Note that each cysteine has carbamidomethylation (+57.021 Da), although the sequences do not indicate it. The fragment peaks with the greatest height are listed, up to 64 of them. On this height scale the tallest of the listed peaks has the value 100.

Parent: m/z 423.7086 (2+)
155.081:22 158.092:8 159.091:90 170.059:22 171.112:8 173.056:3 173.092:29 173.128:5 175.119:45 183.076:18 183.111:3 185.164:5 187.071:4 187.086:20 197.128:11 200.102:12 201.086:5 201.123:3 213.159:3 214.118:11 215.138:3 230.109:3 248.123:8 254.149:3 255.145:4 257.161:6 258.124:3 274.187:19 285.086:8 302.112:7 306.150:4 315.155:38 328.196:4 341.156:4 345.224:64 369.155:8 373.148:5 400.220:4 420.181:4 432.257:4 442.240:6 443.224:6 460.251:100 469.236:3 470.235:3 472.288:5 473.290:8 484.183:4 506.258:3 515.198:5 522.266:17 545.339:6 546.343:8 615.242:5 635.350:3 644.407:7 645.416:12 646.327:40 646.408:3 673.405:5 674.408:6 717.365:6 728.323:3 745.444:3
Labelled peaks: y1 175.119 | y2 274.187 | y3 345.224 | y4 460.251 | y5 646.327 | y6 717.365 | b2 201.086 | y1-17 158.092 | y2-17 257.161 | y3-17 328.196 | y4-18 442.240 | y4-17 443.224 | y5-17^2+ 315.155 | b2-18 183.076 | b3-18 369.155 | b4-18 484.183 | a2 173.092 | internal AV 171.112 | internal DA 187.071 | internal AW 258.124 | internal WD 302.112 | internal AWD 373.148 | imm. W 159.091
Best candidate: EAWDAVR - very high
Mods: none | Theoretical neutral mass: 845.4032 Da | Mass error: -0.6 ppm | Matched intensity: 66% | Bond coverage: 6 of 6 | Source protein: Metallo-beta-lactamase family protein (SPO0683, Q5LVL7) | Protein's organism: Ruegeria pomeroyi | Measured neutral mass: 845.403 Da

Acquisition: The study's record names Alteromonas macleodii and Ruegeria pomeroyi DSS-3. The sample: strain: DSS-3; material: cells; medium: acetate. The protein sample was treated with trypsin for digestion. Spectra were acquired on Orbitrap Fusion.